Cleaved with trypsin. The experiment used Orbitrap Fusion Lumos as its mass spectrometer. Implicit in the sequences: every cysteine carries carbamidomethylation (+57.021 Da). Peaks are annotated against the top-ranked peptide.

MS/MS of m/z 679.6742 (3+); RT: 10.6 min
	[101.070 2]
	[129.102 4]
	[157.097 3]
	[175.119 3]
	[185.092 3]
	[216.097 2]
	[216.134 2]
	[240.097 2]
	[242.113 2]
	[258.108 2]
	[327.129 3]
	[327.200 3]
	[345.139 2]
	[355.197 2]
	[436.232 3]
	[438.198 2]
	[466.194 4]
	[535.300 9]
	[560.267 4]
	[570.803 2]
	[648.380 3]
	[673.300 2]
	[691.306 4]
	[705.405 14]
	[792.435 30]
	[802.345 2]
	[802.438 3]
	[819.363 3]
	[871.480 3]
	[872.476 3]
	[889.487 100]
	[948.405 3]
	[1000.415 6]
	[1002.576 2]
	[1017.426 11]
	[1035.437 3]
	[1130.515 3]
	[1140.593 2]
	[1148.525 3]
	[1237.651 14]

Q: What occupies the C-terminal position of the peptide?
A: That is arginine (R).

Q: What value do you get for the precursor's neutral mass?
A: 2036.001 Da; that is (m/z − 1.00728) times 3.

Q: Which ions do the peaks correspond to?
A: immonium Q = 101.070, PS-CO internal = 157.097, y1 = 175.119, PS internal = 185.092, NT internal = 216.097, b2 = 216.134, QE-H2O internal = 240.097, PSG internal = 242.113, QE internal = 258.108, ENT-H2O internal = 327.129, IVN internal = 327.200, ENT internal = 345.139, LPSG internal = 355.197, y3 = 436.232, b8-NH3²⁺ = 466.194, y4 = 535.300, b5 = 560.267, y5 = 648.380, b6-H2O = 673.300, b6 = 691.306, y6 = 705.405, y7 = 792.435, b7-NH3 = 802.345, b7 = 819.363, y8-H2O = 871.480, y8-H2O+i = 872.476, y8 = 889.487, b8 = 948.405, y9 = 1002.576, b9-H2O = 1017.426, b9 = 1035.437, b10-H2O = 1130.515, b10 = 1148.525

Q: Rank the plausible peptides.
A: {"SKENTMQESLPSGIVNFR": "99%"}

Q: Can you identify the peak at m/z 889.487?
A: Peak at m/z 889.487, assigned y8: the last 8 residues (PSGIVNFR), charge 1+.

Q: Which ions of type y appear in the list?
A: y1, y3, y4, y5, y6, y7, y8 and y9.

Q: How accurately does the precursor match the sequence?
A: We calculate m/z 679.6738, so the error is +0.5 ppm.

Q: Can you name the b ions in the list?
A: b2, b5, b6, b7, b8, b9 and b10.